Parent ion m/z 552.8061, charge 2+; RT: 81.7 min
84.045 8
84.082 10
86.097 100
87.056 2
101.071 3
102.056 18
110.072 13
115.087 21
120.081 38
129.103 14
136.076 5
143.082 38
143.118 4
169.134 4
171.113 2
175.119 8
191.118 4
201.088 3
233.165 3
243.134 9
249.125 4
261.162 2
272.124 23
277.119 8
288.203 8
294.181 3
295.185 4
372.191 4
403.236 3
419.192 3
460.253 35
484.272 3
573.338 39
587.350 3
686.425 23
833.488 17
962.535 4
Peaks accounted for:
288.203  y2 +RL
403.236  y3 +D
460.253  y4 +G
573.338  y5 +I
686.425  y6 +L
833.488  y7 +F
962.535  y8 +E
143.082  b2 +AA
272.124  b3 +E
419.192  b4 +F
115.087  a2
143.118  internal-IG-CO
171.113  internal-IG
201.088  internal-AE
233.165  internal-FL-CO
249.125  internal-EF-CO
261.162  internal-FL
277.119  internal-EF
84.045  immonium E-H2O
86.097  immonium L/I
102.056  immonium E
120.081  immonium F
Peptide call: AAEFLIGDRL (almost certain, 99%)
Chemical formula: C50H81N13O15; Error: +0.1 ppm; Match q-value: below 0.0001; From protein: YcjX family protein (Pden_0639, A1AZQ7); Location: 446-455; Protein's organism: Paracoccus denitrificans; Measured neutral mass: 1103.598 Da

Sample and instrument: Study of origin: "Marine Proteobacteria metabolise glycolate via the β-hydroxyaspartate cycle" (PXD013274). Source species: Paracoccus denitrificans PD1222. The study asks how marine Proteobacteria assimilate glyoxylate derived from glycolate, and proposes the β-hydroxyaspartate cycle. The proteome of Paracoccus denitrificans grown on glycolate was compared with growth on succinate, with four replicate cultures per carbon source. Recorded for this sample: strain: PD1222; material: cells; time: mid-exponential phase; extract: SDS lysate, tryptic peptides (SP3). Digest: trypsin. The instrument was Q Exactive.